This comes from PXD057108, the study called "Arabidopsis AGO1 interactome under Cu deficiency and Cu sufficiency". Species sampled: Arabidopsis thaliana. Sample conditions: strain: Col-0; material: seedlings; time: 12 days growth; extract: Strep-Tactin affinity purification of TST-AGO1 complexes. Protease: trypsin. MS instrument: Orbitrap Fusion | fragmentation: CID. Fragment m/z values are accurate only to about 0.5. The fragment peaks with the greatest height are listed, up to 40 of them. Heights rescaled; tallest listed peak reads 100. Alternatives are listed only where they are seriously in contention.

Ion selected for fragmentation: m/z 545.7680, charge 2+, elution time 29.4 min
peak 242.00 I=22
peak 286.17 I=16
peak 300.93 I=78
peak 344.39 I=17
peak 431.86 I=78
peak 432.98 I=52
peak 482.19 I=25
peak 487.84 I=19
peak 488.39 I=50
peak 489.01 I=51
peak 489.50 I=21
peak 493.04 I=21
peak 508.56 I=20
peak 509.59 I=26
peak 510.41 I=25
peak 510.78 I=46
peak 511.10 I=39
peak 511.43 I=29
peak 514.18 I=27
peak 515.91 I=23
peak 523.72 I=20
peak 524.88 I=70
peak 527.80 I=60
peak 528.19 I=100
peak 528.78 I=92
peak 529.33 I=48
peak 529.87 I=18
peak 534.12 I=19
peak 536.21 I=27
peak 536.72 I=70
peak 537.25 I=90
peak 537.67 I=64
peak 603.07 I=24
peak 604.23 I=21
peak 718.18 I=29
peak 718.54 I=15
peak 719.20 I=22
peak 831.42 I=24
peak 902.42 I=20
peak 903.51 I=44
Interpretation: STALDPTEEK [90%]
Elemental formula: C45H75N11O20
Calculated monoisotopic mass: 1089.5190 Da
Error: +2.3 ppm
Intensity explained: 12%
Backbone bonds with an ion: 4 of 9
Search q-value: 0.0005
Residues whose order the peaks leave open: S1-T2, P6-K10
Ions assigned:
b3-H2O: 242.00
prec-H2O²⁺: 536.72
y5: 603.07
y6: 718.18
y7: 831.42
y8: 902.42